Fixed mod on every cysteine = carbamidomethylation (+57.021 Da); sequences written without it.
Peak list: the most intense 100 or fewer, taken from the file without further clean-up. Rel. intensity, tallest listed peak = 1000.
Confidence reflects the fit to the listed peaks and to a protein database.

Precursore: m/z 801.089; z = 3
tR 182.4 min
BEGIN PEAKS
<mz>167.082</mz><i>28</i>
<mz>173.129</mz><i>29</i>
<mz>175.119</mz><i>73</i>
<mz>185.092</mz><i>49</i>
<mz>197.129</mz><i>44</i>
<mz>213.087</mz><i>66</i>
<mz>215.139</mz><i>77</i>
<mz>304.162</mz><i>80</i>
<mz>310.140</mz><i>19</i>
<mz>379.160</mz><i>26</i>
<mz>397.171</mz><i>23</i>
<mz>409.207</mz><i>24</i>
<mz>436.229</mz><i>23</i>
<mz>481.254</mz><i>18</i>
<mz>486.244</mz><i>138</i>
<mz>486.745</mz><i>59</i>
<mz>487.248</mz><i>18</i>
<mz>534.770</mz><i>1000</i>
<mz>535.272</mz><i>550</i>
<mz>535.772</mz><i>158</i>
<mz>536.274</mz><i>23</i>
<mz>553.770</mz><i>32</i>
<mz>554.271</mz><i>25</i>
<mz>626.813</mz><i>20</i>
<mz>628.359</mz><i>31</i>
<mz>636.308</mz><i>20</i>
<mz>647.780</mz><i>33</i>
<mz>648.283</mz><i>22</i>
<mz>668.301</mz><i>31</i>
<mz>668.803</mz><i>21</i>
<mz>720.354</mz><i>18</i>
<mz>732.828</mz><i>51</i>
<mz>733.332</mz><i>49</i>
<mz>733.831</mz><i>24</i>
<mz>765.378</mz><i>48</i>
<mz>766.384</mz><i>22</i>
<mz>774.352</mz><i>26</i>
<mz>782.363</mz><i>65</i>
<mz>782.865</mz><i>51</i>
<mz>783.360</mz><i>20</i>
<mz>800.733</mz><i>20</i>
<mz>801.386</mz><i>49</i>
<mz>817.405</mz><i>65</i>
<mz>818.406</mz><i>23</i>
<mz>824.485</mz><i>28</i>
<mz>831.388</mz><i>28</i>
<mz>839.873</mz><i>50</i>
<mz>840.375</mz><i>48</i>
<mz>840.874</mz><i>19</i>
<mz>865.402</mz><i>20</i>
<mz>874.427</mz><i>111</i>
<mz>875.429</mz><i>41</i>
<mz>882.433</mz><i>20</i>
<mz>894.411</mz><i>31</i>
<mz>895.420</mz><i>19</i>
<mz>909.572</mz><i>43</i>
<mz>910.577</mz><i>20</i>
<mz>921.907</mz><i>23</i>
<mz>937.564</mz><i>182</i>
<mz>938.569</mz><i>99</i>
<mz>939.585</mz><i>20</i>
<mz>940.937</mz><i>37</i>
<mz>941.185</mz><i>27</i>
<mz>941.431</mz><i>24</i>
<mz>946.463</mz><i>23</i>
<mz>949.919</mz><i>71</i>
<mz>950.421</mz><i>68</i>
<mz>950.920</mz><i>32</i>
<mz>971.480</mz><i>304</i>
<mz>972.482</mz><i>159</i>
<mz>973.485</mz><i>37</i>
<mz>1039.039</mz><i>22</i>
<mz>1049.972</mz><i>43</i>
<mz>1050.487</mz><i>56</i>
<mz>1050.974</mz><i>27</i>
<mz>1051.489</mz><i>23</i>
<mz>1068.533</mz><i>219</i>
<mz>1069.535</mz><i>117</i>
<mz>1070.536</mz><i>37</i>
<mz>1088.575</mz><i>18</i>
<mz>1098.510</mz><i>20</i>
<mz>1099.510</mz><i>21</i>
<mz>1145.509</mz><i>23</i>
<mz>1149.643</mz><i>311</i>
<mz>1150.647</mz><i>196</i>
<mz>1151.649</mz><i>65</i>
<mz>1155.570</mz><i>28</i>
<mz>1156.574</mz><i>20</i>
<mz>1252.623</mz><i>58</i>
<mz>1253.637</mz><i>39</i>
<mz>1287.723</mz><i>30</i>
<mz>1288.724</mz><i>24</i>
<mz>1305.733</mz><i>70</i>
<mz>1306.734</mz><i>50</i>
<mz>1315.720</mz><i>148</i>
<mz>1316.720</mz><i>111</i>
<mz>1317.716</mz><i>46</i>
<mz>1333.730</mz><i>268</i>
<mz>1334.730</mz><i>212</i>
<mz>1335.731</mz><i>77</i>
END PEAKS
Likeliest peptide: GPFGLRPVLPDPSPPGPSTVEER (prob. 99%)
Formula: C108H169N29O33; Calculated mass: 2400.2438 Da; Intensity explained: 77%; Protein match: Protein Dok-7 (DOK7, Q18PE1); Location: 208-230; Protein's organism: Homo sapiens; Order not fixed by the main ion series: G1-R6, P7-V8, P10-D11, S18-E21
Peak annotations:
y1: 175.119
y2: 304.162
y6: 720.354
y7: 817.405
y7^2: 409.207
y8: 874.427
y9: 971.480
y9^2: 486.244
y10: 1068.533
y10^2: 534.770
y11: 1155.570
y12: 1252.623
y12^2: 626.813
b6: 628.359
b8: 824.485
b9: 937.564
b11: 1149.643
b13: 1333.730
b13-18: 1315.720
a9: 909.572
a13: 1305.733
internal-PS-18: 167.082
internal-PS: 185.092
internal-PV: 197.129
internal-PD: 213.087
internal-PDP: 310.140
internal-PDPS: 397.171
y9^2 13C: 486.745
y9^2 13C2: 487.248
y10^2 13C: 535.272
y10^2 13C2: 535.772
y10^2 13C3: 536.274
y7 13C: 818.406
y8 13C: 875.429
a9 13C: 910.577
b9 13C: 938.569
y9 13C: 972.482
y9 13C2: 973.485
y10 13C: 1069.535
y10 13C2: 1070.536
b11 13C: 1150.647
b11 13C2: 1151.649
y11 13C: 1156.574
y12 13C: 1253.637
a13 13C: 1306.734
b13-18 13C: 1316.720
b13-18 13C2: 1317.716
b13 13C: 1334.730
b13 13C2: 1335.731

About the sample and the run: Sample species: Homo sapiens. Experimental condition: material: high-grade serous ovarian tumour tissue; clinical group: high-grade serous ovarian cancer. The proteins had been digested by trypsin. The data were collected using HCD fragmentation.